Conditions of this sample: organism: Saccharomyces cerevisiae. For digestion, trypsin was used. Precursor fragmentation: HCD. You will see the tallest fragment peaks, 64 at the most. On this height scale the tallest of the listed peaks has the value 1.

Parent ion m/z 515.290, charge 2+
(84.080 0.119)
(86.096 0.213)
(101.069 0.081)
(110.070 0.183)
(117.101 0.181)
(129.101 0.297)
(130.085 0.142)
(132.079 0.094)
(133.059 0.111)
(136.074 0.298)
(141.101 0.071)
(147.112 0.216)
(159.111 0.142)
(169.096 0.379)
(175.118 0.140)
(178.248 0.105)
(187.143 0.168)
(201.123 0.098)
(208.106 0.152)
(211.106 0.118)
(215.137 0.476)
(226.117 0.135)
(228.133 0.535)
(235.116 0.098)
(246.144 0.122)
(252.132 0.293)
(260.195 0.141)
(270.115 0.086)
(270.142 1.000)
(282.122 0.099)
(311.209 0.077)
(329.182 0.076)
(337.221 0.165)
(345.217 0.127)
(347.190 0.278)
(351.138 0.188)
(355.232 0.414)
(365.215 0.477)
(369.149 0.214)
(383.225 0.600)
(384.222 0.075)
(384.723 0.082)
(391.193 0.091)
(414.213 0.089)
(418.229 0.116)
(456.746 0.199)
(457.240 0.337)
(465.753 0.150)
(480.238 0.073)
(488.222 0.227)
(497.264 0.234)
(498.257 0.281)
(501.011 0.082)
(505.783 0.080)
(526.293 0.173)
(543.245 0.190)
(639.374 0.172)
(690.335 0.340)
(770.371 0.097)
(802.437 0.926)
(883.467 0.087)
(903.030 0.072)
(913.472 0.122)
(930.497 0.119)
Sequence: VQYLHEIK
Probability: 99%
Modifications: none | Elemental formula: C48H76N12O13 | Calculated monoisotopic mass: 1028.5655 Da | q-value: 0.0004
Peak annotations: 802.437 = y6 | 228.133 = b2 | 457.240 = y7-NH3²⁺ | 136.074 = immonium Y | 129.101 = y1-H2O | 147.112 = y1 | 86.096 = immonium L/I | 456.746 = y7-H2O²⁺ | 110.070 = immonium H | 526.293 = y4 | 639.374 = y5 | 465.753 = y7²⁺ | 130.085 = y1-NH3 | 260.195 = y2 | 913.472 = y7-NH3 | 930.497 = y7 | 84.080 = immonium K-NH3 | 211.106 = b2-NH3 | 770.371 = b6 | 391.193 = b3 | 414.213 = internal-YLH | 883.467 = b7 | 101.069 = immonium Q